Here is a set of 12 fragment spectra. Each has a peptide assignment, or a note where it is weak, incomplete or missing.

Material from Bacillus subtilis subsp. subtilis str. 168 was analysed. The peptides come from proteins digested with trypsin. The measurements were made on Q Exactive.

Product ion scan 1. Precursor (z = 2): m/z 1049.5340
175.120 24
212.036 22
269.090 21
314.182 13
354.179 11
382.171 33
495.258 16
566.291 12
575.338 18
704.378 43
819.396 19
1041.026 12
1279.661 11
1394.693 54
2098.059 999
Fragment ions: 175.120 [y1] | 575.338 [y5] | 704.378 [y6] | 819.396 [y7] | 269.090 [b3] | 382.171 [b4] | 495.258 [b5] | 566.291 [b6] | 1279.661 [b12] | 1394.693 [b13] | 314.182 [y3-17] | 354.179 [a4] | 1041.026 [parent-17^2] | 2098.059 [parent]
Best candidate: N(-nh3)NGLIALSLREDDELMGVR (doubtful); NN(-nh3)GLIALSLREDDELMGVR (doubtful)
These differ only in where the modification sits.

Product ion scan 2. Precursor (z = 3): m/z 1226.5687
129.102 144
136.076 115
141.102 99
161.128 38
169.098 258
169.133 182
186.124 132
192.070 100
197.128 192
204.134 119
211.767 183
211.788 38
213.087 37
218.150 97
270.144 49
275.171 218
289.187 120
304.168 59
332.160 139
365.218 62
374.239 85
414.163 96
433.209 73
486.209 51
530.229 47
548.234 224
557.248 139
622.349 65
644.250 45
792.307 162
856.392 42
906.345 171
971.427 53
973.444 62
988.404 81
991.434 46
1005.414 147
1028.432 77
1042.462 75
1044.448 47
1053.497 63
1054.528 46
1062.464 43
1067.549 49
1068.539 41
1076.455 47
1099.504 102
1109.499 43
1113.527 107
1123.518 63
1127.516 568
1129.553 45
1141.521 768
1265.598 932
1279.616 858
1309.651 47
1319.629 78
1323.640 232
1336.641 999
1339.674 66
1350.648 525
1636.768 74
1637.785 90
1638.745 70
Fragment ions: 204.134 [y2] | 275.171 [y3] | 374.239 [y4] | 622.349 [y6] | 1067.549 [y10] | 1279.616 [y12] | 1350.648 [y13] | 486.209 [b4] | 557.248 [b5] | 856.392 [b8] | 971.427 [b9] | 1028.432 [b10] | 1127.516 [b11] | 1323.640 [b13] | 129.102 [y1-18] | 186.124 [y2-18] | 1109.499 [b11-18] | 1636.768 [b16-18] | 1637.785 [b16-17] | 991.434 [b19-18^2] | 332.160 [int. PAY] | 365.218 [int. PVPA] | 414.163 [int. PDSN] | 433.209 [int. PAYT] | 548.234 [int. PAYTD] | 136.076 [immonium Y]
Best candidate: GQYHAGEIDGVPVPAYTDEDNVAPDSNTE(me)TFVAGK (doubtful); GQYHAGEIDGVPVPAYTDE(me)DNVAPDSNTETFVAGK (doubtful)
These differ only in where the modification sits.

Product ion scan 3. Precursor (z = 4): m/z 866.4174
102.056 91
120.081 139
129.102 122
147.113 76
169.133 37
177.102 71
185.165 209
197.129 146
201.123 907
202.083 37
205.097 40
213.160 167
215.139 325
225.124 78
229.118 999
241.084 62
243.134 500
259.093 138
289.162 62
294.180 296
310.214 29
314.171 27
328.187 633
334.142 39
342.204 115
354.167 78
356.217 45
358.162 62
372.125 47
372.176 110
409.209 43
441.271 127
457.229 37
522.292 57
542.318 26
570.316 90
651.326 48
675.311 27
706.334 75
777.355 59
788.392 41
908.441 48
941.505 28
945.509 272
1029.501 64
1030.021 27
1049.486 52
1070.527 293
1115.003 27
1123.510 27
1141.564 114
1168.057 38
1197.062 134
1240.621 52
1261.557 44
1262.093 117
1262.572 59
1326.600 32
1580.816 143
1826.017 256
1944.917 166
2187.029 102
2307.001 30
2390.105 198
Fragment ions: 147.113 [y1] | 294.180 [y2] | 409.209 [y3] | 522.292 [y4] | 651.326 [y5] | 788.392 [y6] | 1070.527 [y9] | 1141.564 [y10] | 1240.621 [y11] | 908.441 [y16^2] | 1944.917 [y17] | 1029.501 [y18^2] | 2187.029 [y19] | 229.118 [b2] | 328.187 [b3] | 441.271 [b4] | 570.316 [b5] | 1197.062 [b21^2] | 129.102 [y1-18] | 201.123 [a2] | 542.318 [a5] | 177.102 [int. GF-28] | 185.165 [int. IV-28] | 205.097 [int. GF] | 213.160 [int. IV] | 215.139 [int. LE-28] | 225.124 [int. LE-18] | 241.084 [int. EE-18] | 243.134 [int. LE] | 259.093 [int. EE] | 314.171 [int. IEA] | 334.142 [int. GFE] | 342.204 [int. VLE] | 354.167 [int. ELE-18] | 356.217 [int. LEL] | 358.162 [int. EID] | 372.176 [int. ELE] | 102.056 [immonium E] | 120.081 [immonium F]
Best candidate: DIVLELEEMGFEIEASHHE(me)VAPGQHEIDFK (leaning)

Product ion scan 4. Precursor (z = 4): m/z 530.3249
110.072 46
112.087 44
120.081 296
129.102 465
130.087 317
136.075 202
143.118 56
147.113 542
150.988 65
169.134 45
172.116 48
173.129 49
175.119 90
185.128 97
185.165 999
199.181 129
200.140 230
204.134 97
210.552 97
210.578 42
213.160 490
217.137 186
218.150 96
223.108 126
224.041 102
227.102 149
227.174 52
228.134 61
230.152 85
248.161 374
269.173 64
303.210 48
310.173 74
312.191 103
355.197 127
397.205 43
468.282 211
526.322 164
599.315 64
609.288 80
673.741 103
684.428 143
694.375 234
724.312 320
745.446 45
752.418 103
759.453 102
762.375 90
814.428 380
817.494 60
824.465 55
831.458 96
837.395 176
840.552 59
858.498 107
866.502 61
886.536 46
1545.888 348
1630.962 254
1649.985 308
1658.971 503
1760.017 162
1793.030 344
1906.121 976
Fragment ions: 147.113 [y1] | 248.161 [y2] | 840.552 [y8] | 1649.985 [y16] | 1793.030 [y17] | 1906.121 [y18] | 673.741 [y19^3] | 213.160 [b2] | 526.322 [b5] | 129.102 [y1-18] | 130.087 [y1-17] | 230.152 [y2-18] | 185.165 [a2] | 199.181 [int. LL-28] | 227.174 [int. LL] | 112.087 [immonium R-17]
Best candidate: VLLE(me)GNRPATGRPVLLGITK (doubtful)

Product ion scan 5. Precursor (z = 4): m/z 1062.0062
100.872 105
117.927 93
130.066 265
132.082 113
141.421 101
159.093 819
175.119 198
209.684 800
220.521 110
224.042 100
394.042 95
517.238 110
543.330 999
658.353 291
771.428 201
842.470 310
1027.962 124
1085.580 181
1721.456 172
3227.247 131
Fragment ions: 175.119 [y1] | 543.330 [y5] | 658.353 [y6] | 771.428 [y7] | 842.470 [y8] | 1085.580 [y10] | 159.093 [immonium W]
Best candidate: SDVKNDNTGDIVN(deam)GGLPNGVENPYITSSDWGWAIDPTGLR (doubtful); SDVKNDNTGDIVNGGLPN(deam)GVENPYITSSDWGWAIDPTGLR (doubtful); SDVKNDNTGDIVNGGLPNGVENPYITSSDWGWAIDPTGLR via the M+1 peak (doubtful)
A deamidated peptide is hard to tell from a heavier isotope of the unmodified one.

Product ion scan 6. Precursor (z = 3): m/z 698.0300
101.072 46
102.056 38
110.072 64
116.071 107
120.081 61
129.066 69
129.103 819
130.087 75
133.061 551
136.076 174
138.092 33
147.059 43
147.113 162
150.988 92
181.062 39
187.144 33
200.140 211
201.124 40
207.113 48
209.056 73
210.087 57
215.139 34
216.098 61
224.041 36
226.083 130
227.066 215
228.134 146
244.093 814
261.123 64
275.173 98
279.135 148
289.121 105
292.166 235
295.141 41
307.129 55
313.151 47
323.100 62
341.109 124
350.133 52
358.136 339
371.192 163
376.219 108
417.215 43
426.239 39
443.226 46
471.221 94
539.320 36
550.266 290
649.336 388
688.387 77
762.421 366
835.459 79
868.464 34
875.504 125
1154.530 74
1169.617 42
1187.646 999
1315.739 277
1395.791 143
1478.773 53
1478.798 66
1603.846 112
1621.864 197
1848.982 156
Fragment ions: 147.113 [y1] | 275.173 [y3] | 138.092 [y3^2] | 376.219 [y4] | 550.266 [y5] | 649.336 [y6] | 762.421 [y7] | 875.504 [y8] | 1187.646 [y11] | 1315.739 [y12] | 1478.798 [y13] | 1621.864 [y14] | 1848.982 [y16] | 244.093 [b2] | 358.136 [b3] | 471.221 [b4] | 129.103 [y1-18] | 130.087 [y1-17] | 200.140 [y2-18] | 201.124 [y2-17] | 1603.846 [y14-18] | 226.083 [b2-18] | 227.066 [b2-17] | 341.109 [b3-17] | 216.098 [a2] | 443.226 [a4] | 129.066 [int. GA] | 228.134 [int. NI] | 279.135 [int. E[+14.0157]Y-28] | 289.121 [int. E[+14.0157]Y-18] | 292.166 [int. YK] | 295.141 [int. PSQ-18] | 307.129 [int. E[+14.0157]Y] | 313.151 [int. PSQ] | 371.192 [int. NIE[+14.0157]] | 539.320 [int. PSQII] | 101.072 [immonium Q] | 136.076 [immonium Y]
Best candidate: DQNIE[+14.0157]YKPSQIIVC[+71.0371]TGAK (tentative)

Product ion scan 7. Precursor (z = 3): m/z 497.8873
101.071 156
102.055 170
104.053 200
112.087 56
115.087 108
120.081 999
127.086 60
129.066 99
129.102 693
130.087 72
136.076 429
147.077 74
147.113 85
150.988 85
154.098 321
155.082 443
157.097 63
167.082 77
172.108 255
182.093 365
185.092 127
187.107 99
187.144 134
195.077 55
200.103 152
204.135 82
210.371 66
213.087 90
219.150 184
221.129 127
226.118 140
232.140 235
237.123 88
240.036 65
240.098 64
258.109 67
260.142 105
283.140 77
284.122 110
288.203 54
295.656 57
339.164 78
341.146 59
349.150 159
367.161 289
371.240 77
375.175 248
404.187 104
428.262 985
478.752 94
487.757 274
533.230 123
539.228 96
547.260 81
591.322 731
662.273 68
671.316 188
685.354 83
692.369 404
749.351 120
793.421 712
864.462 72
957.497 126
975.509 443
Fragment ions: 232.140 [y2] | 404.187 [y4] | 533.230 [y5] | 662.273 [y6] | 367.161 [y7^2] | 547.260 [b4] | 101.071 [immonium Q] | 102.055 [immonium E] | 112.087 [immonium R-17] | 120.081 [immonium F]
Best candidate: DQRFPN(deam)AEEGDGR (leaning)

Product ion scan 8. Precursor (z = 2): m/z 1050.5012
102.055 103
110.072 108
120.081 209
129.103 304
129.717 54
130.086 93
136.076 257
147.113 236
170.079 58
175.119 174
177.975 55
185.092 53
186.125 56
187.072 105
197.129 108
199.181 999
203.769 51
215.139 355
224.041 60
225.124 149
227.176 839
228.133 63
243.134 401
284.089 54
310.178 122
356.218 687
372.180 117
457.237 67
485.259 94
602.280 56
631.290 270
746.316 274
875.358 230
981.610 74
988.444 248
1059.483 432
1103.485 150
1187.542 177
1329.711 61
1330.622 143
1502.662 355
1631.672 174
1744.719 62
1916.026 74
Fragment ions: 147.113 [y1] | 310.178 [y2] | 457.237 [y3] | 631.290 [y4] | 746.316 [y5] | 875.358 [y6] | 988.444 [y7] | 1059.483 [y8] | 1187.542 [y9] | 1330.622 [y10] | 1502.662 [y12] | 1631.672 [y13] | 227.176 [b2] | 356.218 [b3] | 129.103 [y1-18] | 130.086 [y1-17] | 199.181 [a2] | 187.072 [int. EG] | 215.139 [int. IE-28] | 225.124 [int. IE-18] | 243.134 [int. IE] | 372.180 [int. ELE] | 485.259 [int. IELE] | 102.055 [immonium E] | 120.081 [immonium F] | 136.076 [immonium Y]
Best candidate: LIELEGDE[+14.0157]QALEDC[+71.0371]FYK (doubtful); LIELEGD[+14.0157]EQALEDC[+71.0371]FYK (doubtful)
These differ only in where the modification sits.

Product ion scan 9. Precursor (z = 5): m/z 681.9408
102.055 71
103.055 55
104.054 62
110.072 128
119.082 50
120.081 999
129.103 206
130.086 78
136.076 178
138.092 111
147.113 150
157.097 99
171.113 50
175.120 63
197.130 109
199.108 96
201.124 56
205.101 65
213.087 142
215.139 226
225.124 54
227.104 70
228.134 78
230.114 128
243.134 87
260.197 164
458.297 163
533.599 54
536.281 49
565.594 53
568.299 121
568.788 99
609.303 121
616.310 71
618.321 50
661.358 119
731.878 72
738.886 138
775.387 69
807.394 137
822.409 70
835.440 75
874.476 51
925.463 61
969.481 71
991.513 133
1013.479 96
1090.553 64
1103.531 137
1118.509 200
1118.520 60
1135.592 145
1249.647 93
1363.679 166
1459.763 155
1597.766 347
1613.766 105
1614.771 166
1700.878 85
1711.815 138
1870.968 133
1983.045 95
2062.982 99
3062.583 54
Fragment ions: 147.113 [y1] | 260.197 [y2] | 458.297 [y4] | 874.476 [y8] | 1597.766 [y15] | 1711.815 [y16] | 243.134 [b2] | 568.788 [b10^2] | 1249.647 [b11] | 738.886 [b13^2] | 129.103 [y1-18] | 130.086 [y1-17] | 1013.479 [y19-18^2] | 225.124 [b2-18] | 616.310 [b11-18^2] | 1459.763 [b13-17] | 102.055 [a1] | 215.139 [a2] | 157.097 [int. VG] | 171.113 [int. PT-28] | 199.108 [int. PT] | 213.087 [int. PD] | 227.104 [int. EP] | 228.134 [int. LN] | 104.054 [immonium M] | 110.072 [immonium H] | 120.081 [immonium F]
Best candidate: EIE(me)ADKHDAIILNFANPDMVGHSGMVEPTIK (doubtful); EIEAD(me)KHDAIILNFANPDMVGHSGMVEPTIK (doubtful); EIEADKHD(me)AIILNFANPDMVGHSGMVEPTIK (doubtful)
These differ only in where the modification sits.

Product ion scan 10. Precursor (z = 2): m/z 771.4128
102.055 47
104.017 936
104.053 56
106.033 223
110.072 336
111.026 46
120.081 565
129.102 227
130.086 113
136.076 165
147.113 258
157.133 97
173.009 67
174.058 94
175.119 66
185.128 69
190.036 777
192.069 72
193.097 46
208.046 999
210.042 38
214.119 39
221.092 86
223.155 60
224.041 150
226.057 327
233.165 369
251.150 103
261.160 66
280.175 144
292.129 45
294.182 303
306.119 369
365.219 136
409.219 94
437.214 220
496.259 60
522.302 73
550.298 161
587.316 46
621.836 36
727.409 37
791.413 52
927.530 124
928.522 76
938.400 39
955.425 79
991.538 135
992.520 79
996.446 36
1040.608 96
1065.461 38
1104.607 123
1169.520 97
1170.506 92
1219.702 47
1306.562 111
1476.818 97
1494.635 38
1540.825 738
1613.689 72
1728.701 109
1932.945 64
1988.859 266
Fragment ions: 175.119 [y1] | 791.413 [y6] | 496.259 [y8^2] | 1104.607 [y9] | 437.214 [b4] | 550.298 [b5] | 727.409 [y6-64] | 927.530 [y8-64] | 1040.608 [y9-64] | 409.219 [a4] | 522.302 [a5] | 102.055 [immonium E] | 104.053 [immonium M] | 110.072 [immonium H]
Best candidate: GELHLSILIENM(ox)R via the M+1 peak (doubtful)

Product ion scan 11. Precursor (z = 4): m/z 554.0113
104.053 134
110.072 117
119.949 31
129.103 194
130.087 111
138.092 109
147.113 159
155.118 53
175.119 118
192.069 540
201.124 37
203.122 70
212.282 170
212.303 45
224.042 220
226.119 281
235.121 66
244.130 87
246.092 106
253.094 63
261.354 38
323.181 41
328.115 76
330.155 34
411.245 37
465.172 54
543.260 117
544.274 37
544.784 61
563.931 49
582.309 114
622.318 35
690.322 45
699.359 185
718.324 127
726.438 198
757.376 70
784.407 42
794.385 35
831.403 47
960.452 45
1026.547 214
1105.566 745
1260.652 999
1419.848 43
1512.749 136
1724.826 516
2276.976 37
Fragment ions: 175.119 [y1] | 726.438 [y7] | 1026.547 [y11] | 582.309 [y12^2] | 1260.652 [y13] | 699.359 [y14^2] | 1512.749 [y15] | 543.260 [y16^3] | 1724.826 [y17] | 690.322 [y20^3] | 244.130 [b3] | 622.318 [y13-17^2] | 226.119 [b3-18] | 235.121 [int. HP] | 246.092 [int. MN] | 253.094 [int. DH] | 328.115 [int. PN(deam)D] | 465.172 [int. PN(deam)DH] | 104.053 [immonium M] | 110.072 [immonium H]
Best candidate: GSVMNPN(deam)DHPHGGGEGRAPIGR (leaning); GSVMN(deam)PNDHPHGGGEGRAPIGR (doubtful)
These differ only in where the modification sits.

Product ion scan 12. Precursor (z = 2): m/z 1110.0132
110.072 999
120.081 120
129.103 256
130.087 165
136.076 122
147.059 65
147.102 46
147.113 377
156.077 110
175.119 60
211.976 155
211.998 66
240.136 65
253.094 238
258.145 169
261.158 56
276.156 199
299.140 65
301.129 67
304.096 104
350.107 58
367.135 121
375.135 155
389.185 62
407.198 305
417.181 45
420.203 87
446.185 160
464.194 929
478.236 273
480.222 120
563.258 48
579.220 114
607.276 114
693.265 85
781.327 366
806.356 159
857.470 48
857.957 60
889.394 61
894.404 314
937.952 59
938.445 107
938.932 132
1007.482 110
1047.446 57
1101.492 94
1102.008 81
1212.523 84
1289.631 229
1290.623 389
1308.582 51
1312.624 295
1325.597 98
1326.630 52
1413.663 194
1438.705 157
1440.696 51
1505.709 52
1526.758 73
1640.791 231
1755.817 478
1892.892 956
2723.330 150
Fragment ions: 147.113 [y1] | 276.156 [y2] | 407.198 [y3] | 478.236 [y4] | 607.276 [y5] | 781.327 [y6] | 894.404 [y7] | 1007.482 [y8] | 1312.624 [y11] | 1413.663 [y12] | 1526.758 [y13] | 1640.791 [y14] | 1755.817 [y15] | 1892.892 [y16] | 464.194 [b3] | 579.220 [b4] | 693.265 [b5] | 806.356 [b6] | 1212.523 [b10] | 1325.597 [b11] | 1438.705 [b12] | 129.103 [y1-18] | 130.087 [y1-17] | 258.145 [y2-18] | 389.185 [y3-18] | 937.952 [y16-18^2] | 938.445 [y16-17^2] | 446.185 [b3-18] | 889.394 [b7-18] | 1047.446 [b9-18] | 1308.582 [b11-17] | 299.140 [a2] | 1101.492 [parent-17^2] | 253.094 [int. HN[+0.9840]] | 261.158 [int. FI] | 301.129 [int. YH] | 304.096 [int. C[+71.0371]E] | 367.135 [int. HN[+0.9840]N] | 375.135 [int. C[+71.0371]EA] | 417.181 [int. LC[+71.0371]E] | 480.222 [int. HN[+0.9840]NL] | 110.072 [immonium H] | 120.081 [immonium F] | 136.076 [immonium Y]
Best candidate: YYHN[+0.9840]NLTGTFILC[+71.0371]EAMEK (fairly confident)